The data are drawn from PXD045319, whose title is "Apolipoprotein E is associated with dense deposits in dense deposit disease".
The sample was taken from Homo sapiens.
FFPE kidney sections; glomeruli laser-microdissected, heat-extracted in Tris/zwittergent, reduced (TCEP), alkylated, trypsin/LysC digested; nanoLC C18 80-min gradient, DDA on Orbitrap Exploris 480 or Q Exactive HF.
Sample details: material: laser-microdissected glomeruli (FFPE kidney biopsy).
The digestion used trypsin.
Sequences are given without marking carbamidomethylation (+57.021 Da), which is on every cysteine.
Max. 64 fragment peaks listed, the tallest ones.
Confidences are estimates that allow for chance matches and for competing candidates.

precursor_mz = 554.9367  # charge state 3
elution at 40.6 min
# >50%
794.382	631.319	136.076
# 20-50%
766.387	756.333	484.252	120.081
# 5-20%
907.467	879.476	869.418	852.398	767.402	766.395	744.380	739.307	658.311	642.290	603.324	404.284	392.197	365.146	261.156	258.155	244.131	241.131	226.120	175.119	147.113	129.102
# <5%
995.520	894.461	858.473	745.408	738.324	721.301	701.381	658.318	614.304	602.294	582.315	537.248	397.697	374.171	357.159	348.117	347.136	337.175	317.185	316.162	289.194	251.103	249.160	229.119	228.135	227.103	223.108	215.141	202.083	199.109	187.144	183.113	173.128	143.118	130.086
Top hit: TRPEFYLNSYMNK
Estimated confidence: secure
Modifications: none
Molecular formula: C75H111N19O22S
Monoisotopic mass: 1661.7872 Da
Error: +0.7 ppm
Matched intensity: 84%
Bond coverage: 9 of 12
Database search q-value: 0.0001
From protein: Collagen alpha-3(VI) chain (COL6A3, P12111)
Residues the ladder does not order: T1-R2, P3-E4, S9-Y10
Peak labels: 147.11 is y1; 261.16 is y2; 392.20 is y3; 642.29 is y5; 756.33 is y6; 869.42 is y7; 258.16 is b2; 484.25 is b4; 631.32 is b5; 316.16 is b5^2; 794.38 is b6; 397.70 is b6^2; 907.47 is b7; 129.10 is y1-H2O; 130.09 is y1-NH3; 244.13 is y2-NH3; 537.25 is y4-H2O; 738.32 is y6-H2O; 739.31 is y6-NH3; 852.40 is y7-NH3; 241.13 is b2-NH3; 603.32 is a5; 766.39 is a6; 879.48 is a7; 199.11 is int(PE-CO); 202.08 is int(NS); 223.11 is int(SY-CO); 227.10 is int(PE); 228.14 is int(LN); 251.10 is int(SY); 347.14 is int(NSY-H2O); 365.15 is int(NSY); 374.17 is int(PEF); 120.08 is Imm-F; 136.08 is Imm-Y